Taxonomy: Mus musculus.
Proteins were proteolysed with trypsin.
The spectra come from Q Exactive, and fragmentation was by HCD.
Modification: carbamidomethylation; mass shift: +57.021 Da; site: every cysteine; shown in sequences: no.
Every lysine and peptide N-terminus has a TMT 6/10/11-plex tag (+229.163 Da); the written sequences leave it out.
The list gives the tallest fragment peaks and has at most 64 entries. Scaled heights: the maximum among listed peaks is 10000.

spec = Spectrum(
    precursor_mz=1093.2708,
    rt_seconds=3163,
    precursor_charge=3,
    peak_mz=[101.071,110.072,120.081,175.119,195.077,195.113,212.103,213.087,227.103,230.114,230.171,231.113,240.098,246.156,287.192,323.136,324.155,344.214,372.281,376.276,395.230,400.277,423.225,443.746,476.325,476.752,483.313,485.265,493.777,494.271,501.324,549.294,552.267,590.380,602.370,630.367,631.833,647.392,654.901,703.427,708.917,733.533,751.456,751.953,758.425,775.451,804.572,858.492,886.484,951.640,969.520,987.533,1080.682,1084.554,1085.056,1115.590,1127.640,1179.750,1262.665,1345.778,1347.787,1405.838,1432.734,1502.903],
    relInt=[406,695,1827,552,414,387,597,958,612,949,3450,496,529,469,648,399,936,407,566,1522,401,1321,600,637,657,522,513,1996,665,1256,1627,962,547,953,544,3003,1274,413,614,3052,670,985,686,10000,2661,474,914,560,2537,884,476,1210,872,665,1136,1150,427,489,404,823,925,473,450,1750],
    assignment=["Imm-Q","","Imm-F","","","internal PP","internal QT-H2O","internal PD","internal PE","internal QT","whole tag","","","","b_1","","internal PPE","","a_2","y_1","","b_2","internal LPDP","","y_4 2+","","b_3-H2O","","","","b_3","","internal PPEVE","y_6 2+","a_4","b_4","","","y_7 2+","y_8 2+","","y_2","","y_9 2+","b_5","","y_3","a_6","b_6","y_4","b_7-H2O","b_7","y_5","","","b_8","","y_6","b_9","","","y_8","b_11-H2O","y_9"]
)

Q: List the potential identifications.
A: GLTEQQTQFTSLPDPPEVEFAKK
Posterior probability: 0.99
Alternatives: -